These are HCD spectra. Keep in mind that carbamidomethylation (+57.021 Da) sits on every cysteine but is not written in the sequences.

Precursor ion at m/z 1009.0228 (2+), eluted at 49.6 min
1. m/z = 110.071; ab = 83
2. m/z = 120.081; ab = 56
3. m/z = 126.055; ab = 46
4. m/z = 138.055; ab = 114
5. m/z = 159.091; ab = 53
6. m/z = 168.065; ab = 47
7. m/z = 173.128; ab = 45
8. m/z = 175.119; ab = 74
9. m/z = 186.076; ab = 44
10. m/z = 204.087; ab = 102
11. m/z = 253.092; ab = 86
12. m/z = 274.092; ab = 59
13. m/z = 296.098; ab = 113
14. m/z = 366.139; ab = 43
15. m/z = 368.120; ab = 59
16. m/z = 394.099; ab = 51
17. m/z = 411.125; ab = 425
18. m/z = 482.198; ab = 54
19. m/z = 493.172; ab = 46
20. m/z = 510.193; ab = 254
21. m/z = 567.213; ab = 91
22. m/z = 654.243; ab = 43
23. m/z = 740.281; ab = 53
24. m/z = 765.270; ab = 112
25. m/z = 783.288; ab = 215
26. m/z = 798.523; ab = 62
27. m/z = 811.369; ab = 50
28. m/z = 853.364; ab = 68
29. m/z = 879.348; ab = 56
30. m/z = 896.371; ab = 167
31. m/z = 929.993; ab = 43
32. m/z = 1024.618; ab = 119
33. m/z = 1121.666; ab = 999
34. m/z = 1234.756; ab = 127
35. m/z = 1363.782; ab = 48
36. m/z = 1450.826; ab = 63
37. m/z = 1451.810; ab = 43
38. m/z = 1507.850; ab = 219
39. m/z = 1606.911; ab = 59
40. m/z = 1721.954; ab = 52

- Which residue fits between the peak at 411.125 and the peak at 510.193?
  A residue mass of 99.068, that of valine (V), matches the observed gap of 99.068.

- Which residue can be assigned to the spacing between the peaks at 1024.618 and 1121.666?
  The residue mass of proline (P) is 97.053, which matches the gap of 97.048.

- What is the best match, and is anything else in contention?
  - (carb)-DHDVGSELPPEGVLGALLR, 0.99

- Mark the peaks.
  1121.67 y11
411.13 b3
510.19 b4
1507.85 y15
783.29 b7
896.37 b8
1234.76 y12
1024.62 y10
296.10 b2
765.27 b7-H2O
567.21 b5
253.09 int(HD)
110.07 immonium H
175.12 y1
1450.83 y14
798.52 y8
1606.91 y16
482.20 a4
1721.95 y17
1363.78 y13
654.24 b6
929.99 y18++